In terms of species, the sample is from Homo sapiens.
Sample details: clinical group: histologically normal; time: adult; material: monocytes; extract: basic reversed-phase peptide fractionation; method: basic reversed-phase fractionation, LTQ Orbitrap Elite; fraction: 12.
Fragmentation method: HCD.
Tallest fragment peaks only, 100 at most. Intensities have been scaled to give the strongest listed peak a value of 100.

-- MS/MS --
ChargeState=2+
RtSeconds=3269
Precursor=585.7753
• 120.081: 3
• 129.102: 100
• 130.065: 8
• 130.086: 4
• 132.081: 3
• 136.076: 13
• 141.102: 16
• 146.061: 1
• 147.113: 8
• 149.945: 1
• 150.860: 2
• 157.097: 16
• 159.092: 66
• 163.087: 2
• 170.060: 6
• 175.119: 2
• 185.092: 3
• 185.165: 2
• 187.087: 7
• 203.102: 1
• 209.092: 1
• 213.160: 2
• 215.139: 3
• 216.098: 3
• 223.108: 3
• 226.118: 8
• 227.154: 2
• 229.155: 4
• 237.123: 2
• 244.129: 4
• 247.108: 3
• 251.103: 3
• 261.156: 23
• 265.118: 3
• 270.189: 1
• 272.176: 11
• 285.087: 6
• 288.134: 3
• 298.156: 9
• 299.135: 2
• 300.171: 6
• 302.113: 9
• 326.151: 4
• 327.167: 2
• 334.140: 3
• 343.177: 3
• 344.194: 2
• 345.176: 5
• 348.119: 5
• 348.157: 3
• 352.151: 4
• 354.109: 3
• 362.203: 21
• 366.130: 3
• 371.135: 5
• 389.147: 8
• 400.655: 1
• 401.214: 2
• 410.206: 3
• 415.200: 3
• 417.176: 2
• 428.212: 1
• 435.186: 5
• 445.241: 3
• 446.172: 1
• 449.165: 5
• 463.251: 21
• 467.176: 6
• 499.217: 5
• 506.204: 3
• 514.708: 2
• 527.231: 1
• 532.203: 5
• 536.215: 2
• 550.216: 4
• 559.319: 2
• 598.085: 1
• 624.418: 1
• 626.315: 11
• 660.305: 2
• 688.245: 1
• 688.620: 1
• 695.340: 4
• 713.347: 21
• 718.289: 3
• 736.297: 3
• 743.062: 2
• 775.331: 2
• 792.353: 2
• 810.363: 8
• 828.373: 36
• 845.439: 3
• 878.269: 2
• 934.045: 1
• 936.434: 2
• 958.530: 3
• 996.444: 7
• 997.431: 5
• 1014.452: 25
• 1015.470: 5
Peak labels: [(147.113, "y1 +K"), (261.156, "y2 +N"), (362.203, "y3 +T"), (463.251, "y4 +T"), (626.315, "y5 +Y"), (713.347, "y6 +S"), (828.373, "y7 +D"), (1014.452, "y8 +W"), (157.097, "b1 +(+43.01)-I"), (343.177, "b2 +W"), (130.086, "y1-NH3"), (244.129, "y2-NH3"), (344.194, "y3-H2O"), (345.176, "y3-NH3"), (445.241, "y4-H2O"), (695.340, "y6-H2O"), (810.363, "y7-H2O"), (996.444, "y8-H2O"), (997.431, "y8-NH3"), (499.217, "y8-NH3^2+"), (129.102, "a1"), (185.092, "internal-TT-H2O"), (203.102, "internal-TT"), (216.098, "internal-TN"), (223.108, "internal-SY-CO"), (237.123, "internal-YT-CO"), (247.108, "internal-YT-H2O"), (251.103, "internal-SY"), (265.118, "internal-YT"), (302.113, "internal-WD"), (334.140, "internal-SYT-H2O"), (348.119, "internal-DSY-H2O"), (352.151, "internal-SYT"), (366.130, "internal-DSY"), (371.135, "internal-WDS-H2O"), (389.147, "internal-WDS"), (467.176, "internal-DSYT"), (136.076, "immonium Y"), (159.092, "immonium W")]
Top hit: (+43.01)-IWDSYTTNK
Reliability: confident, 99%
Alternative assignments: none close
Explained intensity: 70%; Bonds covered: 8 of 8; Precursor neutral mass: 1169.536 Da